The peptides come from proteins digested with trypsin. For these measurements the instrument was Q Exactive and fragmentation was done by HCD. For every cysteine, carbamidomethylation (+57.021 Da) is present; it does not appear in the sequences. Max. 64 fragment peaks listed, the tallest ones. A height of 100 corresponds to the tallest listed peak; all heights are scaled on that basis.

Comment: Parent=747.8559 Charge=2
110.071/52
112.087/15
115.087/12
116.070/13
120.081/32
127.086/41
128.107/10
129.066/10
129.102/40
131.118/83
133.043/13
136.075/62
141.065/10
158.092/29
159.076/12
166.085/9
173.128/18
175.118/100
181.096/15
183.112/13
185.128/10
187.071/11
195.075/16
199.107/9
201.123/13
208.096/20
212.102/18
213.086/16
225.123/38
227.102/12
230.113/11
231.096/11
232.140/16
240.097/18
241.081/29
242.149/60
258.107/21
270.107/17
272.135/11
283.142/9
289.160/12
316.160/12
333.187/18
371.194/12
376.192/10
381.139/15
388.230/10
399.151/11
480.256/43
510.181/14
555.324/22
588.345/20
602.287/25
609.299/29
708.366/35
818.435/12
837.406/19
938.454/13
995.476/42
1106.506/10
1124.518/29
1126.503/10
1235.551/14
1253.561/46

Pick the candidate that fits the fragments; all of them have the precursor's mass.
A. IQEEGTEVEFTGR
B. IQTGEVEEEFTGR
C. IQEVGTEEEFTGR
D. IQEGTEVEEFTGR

Best fit: A

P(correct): 0.99
Annotation:
- y1, 175.118
- y2, 232.140
- y3, 333.187
- y4, 480.256
- y5, 609.299
- y6, 708.366
- y7, 837.406
- y8, 938.454
- y9, 995.476
- y10, 1124.518
- y11, 1253.561
- b2, 242.149
- b3, 371.194
- y1-NH3, 158.092
- y3-NH3, 316.160
- y10-H2O, 1106.506
- y11-H2O, 1235.551
- b2-NH3, 225.123
- GT-H2O internal, 141.065
- GT internal, 159.076
- EG internal, 187.071
- TE-H2O internal, 213.086
- QE-CO internal, 230.113
- TE internal, 231.096
- QE-H2O internal, 240.097
- QE internal, 258.107
- Imm-R-NH3, 112.087
- Imm-F, 120.081